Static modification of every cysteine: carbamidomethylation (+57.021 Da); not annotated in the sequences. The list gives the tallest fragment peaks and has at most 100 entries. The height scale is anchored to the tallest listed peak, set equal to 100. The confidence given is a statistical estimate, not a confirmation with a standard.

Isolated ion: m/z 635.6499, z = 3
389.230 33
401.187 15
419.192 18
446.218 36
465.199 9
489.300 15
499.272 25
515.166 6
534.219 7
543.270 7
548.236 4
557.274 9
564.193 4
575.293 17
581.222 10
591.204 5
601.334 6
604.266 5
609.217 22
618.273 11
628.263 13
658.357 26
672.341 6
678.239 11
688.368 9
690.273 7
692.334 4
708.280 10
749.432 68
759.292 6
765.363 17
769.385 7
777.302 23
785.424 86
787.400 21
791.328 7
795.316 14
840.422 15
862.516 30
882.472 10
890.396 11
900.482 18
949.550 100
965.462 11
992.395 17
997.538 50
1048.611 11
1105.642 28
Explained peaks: y5 = 601.334, y6 +G = 658.357, y7 +E = 787.400, y8 +I = 900.482, y9 +P = 997.538, y9(2+) = 499.272, b5 = 609.217, b6 +V = 708.280, b7 +S = 795.316, y7-H2O = 769.385, y8-H2O = 882.472, b5-H2O = 591.204, b6-H2O = 690.273, b7-H2O = 777.302, b8-H2O = 890.396, a5 = 581.222, internal SDYV = 465.199
Best match: DQSDYVSIPIEGPYKPP (prob. 99%)
Mods: none; Chemical formula: C87H129N19O29; Calculated mass: 1903.9204 Da; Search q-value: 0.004; Termini: one end was not made by the enzyme

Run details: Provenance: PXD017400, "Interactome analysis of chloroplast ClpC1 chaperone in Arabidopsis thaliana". The sample was taken from Arabidopsis thaliana. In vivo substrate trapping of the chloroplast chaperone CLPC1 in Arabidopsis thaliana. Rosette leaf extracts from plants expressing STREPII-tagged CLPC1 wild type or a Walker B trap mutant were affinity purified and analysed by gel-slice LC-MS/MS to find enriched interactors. Sample details: material: rosette leaf, StrepTactin affinity eluate. Digestion enzyme: trypsin. Analysis was carried out on Q Exactive.